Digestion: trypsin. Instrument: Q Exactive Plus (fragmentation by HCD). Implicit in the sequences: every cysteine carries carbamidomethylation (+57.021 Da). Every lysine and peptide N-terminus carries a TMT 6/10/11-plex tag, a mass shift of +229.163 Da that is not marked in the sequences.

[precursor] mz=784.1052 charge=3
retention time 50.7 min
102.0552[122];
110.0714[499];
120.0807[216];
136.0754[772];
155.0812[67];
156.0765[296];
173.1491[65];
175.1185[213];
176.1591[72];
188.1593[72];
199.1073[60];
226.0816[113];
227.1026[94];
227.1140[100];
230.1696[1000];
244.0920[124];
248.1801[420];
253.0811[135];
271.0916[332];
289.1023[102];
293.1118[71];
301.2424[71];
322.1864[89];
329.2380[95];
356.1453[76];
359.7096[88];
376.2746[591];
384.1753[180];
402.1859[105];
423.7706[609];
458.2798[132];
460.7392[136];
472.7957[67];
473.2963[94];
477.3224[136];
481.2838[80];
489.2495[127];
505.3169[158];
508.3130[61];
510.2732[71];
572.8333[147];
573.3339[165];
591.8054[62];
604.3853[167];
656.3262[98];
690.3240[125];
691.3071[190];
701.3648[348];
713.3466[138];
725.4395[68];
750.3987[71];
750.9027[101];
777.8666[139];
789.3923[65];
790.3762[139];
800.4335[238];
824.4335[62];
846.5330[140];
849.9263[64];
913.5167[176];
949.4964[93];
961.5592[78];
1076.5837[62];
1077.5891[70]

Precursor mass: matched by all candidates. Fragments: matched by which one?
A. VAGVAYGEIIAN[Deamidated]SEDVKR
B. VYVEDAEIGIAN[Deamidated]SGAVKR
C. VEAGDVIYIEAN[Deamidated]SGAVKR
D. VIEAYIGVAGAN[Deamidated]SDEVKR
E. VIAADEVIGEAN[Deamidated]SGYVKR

Option C, VEAGDVIYIEAN[Deamidated]SGAVKR. Matched b and y ions per candidate: 3 for A, 6 for B, 11 for C, 3 for D and 2 for E.

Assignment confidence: very strong, 98%
Ion assignments: 102.0552 E immonium, 136.0754 Y immonium, 175.1185 y1, 230.1696 tag ion, 244.0920 int. AGD, 301.2424 a1, 329.2380 b1, 423.7706 y6^2, 458.2798 b2, 481.2838 y7^2, 701.3648 b5, 800.4335 b6, 846.5330 y6, 913.5167 b7, 961.5592 y7, 1076.5837 b8, 1077.5891 b8 M+1